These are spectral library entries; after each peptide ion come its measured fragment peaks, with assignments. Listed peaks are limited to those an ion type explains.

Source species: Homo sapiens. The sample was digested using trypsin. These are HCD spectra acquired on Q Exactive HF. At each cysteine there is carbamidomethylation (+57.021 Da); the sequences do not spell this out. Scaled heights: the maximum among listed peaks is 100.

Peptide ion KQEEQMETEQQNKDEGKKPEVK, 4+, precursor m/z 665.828
213.087 <18> [internal-ET-H2O]
227.104 <17> [internal-PE]
231.099 <20> [internal-ET]
240.100 <23> [internal-QE-H2O]
240.135 <22> [b2-NH3]
246.182 <100> [y2]
258.109 <17> [internal-QE]
322.156 <20> [b5++]
393.249 <33> [y7++]
448.764 <40> [y8-H2O++]
457.772 <47> [y8++]
472.277 <82> [y4]
515.249 <28> [b4]
586.644 <21> [y15+++]
600.372 <20> [y5]
626.282 <38> [b5-NH3]
636.352 <26> [y11++]
643.307 <88> [b5]
661.323 <44> [precursor-H2O++++]
661.573 <54> [precursor-NH3++++]
661.823 <80> [precursor-NH3++++ isotope]
662.070 <76> [precursor-NH3++++ 2nd isotope]
691.866 <40> [y12-NH3++]
700.381 <21> [y12++]
755.406 <17> [y13-H2O++]
755.900 <63> [y13-NH3++]
757.325 <17> [b6-NH3]
764.406 <47> [y13++]
774.343 <61> [b6]
785.483 <17> [y7]
805.710 <37> [b20+++]
819.926 <21> [y14-H2O++]
820.423 <23> [y14-NH3++]
828.931 <57> [y14++]
838.739 <33> [b21+++]
844.737 <20> [y21+++]
870.937 <35> [y15-NH3++]
873.893 <44> [b14++]
879.456 <84> [y15++]
886.358 <17> [b7-NH3]
903.386 <45> [b7]
934.974 <20> [y16-H2O++]
943.983 <41> [y16++]
1004.435 <19> [b8]
1009.494 <22> [y17++]
Confidence: confident

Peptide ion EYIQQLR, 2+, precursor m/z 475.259
84.045 <8> [E-H2O immonium]
86.097 <100> [L/I immonium]
101.071 <9> [Q immonium]
102.056 <6> [a1]
136.076 <16> [Y immonium]
158.093 <2> [y1-NH3]
175.119 <20> [y1]
242.151 <7> [internal-IQ]
257.124 <2> [internal-QQ]
265.119 <42> [a2]
271.176 <4> [y2-NH3]
272.664 <2> [y4++]
275.103 <8> [b2-H2O]
288.204 <13> [y2]
293.113 <13> [b2]
320.692 <3> [y5-NH3++]
329.206 <3> [y5++]
388.186 <3> [b3-H2O]
398.251 <2> [y3-H2O]
399.234 <3> [y3-NH3]
405.212 <2> [internal-YIQ]
416.262 <29> [y3]
526.307 <5> [y4-H2O]
527.296 <21> [y4-NH3]
544.321 <70> [y4]
640.380 <3> [y5-NH3]
657.405 <37> [y5]
820.465 <2> [y6]
Confidence: confident